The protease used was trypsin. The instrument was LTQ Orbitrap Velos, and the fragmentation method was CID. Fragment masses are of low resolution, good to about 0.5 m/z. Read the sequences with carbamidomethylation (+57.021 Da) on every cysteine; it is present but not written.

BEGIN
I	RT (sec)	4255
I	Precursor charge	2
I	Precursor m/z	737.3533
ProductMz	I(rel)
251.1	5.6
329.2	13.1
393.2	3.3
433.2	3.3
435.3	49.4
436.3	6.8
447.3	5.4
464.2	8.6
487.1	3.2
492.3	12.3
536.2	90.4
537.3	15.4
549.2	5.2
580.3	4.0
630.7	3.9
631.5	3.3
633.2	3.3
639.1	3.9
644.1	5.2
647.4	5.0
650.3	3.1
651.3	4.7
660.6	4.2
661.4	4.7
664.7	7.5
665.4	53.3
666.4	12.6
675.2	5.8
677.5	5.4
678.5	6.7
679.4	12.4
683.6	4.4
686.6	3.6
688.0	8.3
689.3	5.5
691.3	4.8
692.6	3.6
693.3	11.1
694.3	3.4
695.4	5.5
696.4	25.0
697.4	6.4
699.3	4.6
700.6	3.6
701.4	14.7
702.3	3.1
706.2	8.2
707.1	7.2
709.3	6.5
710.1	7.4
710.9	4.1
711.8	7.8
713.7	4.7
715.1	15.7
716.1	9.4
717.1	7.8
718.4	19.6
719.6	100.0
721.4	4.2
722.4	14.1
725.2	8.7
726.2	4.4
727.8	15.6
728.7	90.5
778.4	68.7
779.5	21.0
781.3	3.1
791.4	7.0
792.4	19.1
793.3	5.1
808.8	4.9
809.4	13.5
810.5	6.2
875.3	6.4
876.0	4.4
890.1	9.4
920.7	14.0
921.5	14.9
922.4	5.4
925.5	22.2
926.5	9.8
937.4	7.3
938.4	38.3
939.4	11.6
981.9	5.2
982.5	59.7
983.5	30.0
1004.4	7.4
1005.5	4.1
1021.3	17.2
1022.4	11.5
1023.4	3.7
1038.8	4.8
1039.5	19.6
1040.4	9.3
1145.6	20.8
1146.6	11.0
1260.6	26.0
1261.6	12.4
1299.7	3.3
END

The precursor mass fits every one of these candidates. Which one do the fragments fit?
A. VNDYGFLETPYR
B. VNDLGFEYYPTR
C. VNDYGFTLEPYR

A, i.e. VNDYGFLETPYR.

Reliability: 99%
Peak labels: 435.3 is y3; 536.2 is y4; 665.4 is y5; 778.4 is y6; 925.5 is y7; 982.5 is y8; 1145.6 is y9; 1260.6 is y10; 688.0 is y11(2+); 329.2 is b3; 492.3 is b4; 549.2 is b5; 696.4 is b6; 809.4 is b7; 938.4 is b8; 1039.5 is b9; 1299.7 is b11; 647.4 is y5-H2O; 791.4 is b7-H2O; 792.4 is b7-NH3; 921.5 is b8-NH3; 464.2 is a4; 728.7 is prec-H2O(2+); 436.3 is y3 13C; 537.3 is y4 13C; 666.4 is y5 13C; 697.4 is b6 13C; 779.5 is y6 13C; 793.3 is b7-NH3 13C; 810.5 is b7 13C; 922.4 is b8-NH3 13C; 926.5 is y7 13C; 939.4 is b8 13C; 983.5 is y8 13C; 1040.4 is b9 13C; 1146.6 is y9 13C; 1261.6 is y10 13C